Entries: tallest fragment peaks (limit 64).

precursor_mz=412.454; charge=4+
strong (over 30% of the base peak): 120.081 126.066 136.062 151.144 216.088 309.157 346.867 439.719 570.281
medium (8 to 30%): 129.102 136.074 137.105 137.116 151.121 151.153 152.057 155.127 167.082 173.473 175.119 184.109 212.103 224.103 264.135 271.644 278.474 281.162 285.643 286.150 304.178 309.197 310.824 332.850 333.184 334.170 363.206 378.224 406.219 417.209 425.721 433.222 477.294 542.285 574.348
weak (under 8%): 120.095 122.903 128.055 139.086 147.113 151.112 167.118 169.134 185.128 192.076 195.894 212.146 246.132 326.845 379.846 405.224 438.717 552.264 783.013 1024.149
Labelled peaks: 155.127 [y1 +K(+8.01)], 304.178 [b2 +R(+10.01)H], 433.222 [b3 +E], 570.281 [b4 +H], 285.643 [b4^2+], 334.170 [b5^2+ +P], 439.719 [b7^2+ +PN], 137.116 [y1-H2O], 378.224 [y4-H3PO4], 477.294 [y5-H3PO4], 574.348 [y6-H3PO4], 552.264 [b4-H2O], 405.224 [a3], 542.285 [a4], 309.157 [int PPN], 286.150 [b4^2+ 13C]
Candidate peptides:
1. R(+10.01)HEHPPNPPVS(+79.97)PGK(+8.01)	firm
Elemental formula: C56[13C]12H106N17[15N]6O22P
Theoretical neutral mass: 1645.7845 Da
Share of listed intensity explained: 34%
Backbone bonds with an ion: 6 of 13
Organism: Homo sapiens

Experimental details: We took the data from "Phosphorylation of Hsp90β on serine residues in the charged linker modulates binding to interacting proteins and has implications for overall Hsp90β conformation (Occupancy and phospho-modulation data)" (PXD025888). The biological source of the sample is Homo sapiens. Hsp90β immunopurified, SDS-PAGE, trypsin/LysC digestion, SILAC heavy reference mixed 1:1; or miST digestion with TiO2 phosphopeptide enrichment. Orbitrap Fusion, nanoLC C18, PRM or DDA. Data were collected on Orbitrap Fusion.